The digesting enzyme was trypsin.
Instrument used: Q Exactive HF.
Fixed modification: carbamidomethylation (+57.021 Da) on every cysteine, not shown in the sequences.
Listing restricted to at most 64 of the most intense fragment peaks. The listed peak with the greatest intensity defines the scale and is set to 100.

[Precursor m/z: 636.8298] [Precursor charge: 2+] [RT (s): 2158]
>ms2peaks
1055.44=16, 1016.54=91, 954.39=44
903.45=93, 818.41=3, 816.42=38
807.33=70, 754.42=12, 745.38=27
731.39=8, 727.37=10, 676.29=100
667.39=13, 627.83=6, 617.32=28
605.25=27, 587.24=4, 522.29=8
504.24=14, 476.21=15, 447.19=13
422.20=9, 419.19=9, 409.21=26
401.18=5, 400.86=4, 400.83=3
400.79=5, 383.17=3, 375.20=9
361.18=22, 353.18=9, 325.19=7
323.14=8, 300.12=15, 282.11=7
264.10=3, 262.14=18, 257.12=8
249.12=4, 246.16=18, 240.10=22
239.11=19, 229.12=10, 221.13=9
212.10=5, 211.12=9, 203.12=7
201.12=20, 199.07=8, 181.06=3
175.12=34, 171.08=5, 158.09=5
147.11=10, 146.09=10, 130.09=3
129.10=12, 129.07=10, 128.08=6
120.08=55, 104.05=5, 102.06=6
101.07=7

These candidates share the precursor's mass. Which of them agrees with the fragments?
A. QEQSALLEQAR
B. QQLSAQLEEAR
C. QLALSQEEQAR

QQLSAQLEEAR, candidate B. Matched ions (b and y): 2 for A, 10 for B and 2 for C.

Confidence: 99%
Explained peaks: 101.07 [a1], 102.06 [immonium E], 158.09 [y1-NH3], 175.12 [y1], 239.11 [b2-H2O], 240.10 [b2-NH3], 246.16 [y2], 257.12 [b2], 353.18 [b3-NH3], 375.20 [y3], 504.24 [y4], 617.32 [y5], 627.83 [parent-H2O^2], 727.37 [y6-H2O], 745.38 [y6], 816.42 [y7], 903.45 [y8], 1016.54 [y9]
Another precursor seems to contribute: ESTFMAEDADR (2+, m/z 636.26): 361.18 [y3], 476.21 [y4], 605.25 [y5], 676.29 [y6], 807.33 [y7], 954.39 [y8], 1055.44 [y9]